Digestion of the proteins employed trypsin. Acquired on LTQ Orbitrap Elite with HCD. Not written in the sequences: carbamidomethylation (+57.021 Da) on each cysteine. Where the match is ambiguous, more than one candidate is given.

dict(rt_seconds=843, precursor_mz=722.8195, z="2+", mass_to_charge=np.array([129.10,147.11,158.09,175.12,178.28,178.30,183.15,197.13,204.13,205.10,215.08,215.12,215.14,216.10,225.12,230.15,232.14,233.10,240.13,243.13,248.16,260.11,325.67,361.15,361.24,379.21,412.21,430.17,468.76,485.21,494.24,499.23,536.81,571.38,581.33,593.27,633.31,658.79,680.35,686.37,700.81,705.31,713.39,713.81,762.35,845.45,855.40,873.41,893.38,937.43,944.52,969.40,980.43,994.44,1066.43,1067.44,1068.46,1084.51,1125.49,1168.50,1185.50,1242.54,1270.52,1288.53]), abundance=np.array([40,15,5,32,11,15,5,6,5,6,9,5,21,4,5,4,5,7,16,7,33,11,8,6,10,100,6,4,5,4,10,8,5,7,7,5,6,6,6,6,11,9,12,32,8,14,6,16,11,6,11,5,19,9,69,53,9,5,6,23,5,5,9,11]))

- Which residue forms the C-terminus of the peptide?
  Arginine (R)

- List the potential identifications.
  {"GAMTSSMERDFGR": "99%"}

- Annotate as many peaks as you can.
  379.21 y3; 1066.43 b10; 175.12 y1; 713.81 parent-H2O(2+); 1168.50 y10-NH3; 980.43 y8-NH3; 260.11 b3; 893.38 y7-NH3; 494.24 y4; 1270.52 b12; 215.08 internal MT-H2O; 762.35 y6-NH3; 499.23 y8(2+); 233.10 internal MT; 361.15 b4; 205.10 internal MT-CO; 658.79 y11(2+); 633.31 y5-NH3; 158.09 y1-NH3; 232.14 y2; 593.27 y10(2+); 215.12 y2-NH3; 430.17 b5-H2O

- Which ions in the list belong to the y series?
  y1, y2, y3, y4, y8, y10 and y11.

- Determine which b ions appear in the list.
  b3, b4, b10 and b12.

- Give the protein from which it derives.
  Myelin expression factor 2 (Myef2, Q8C854), residues 398 to 410.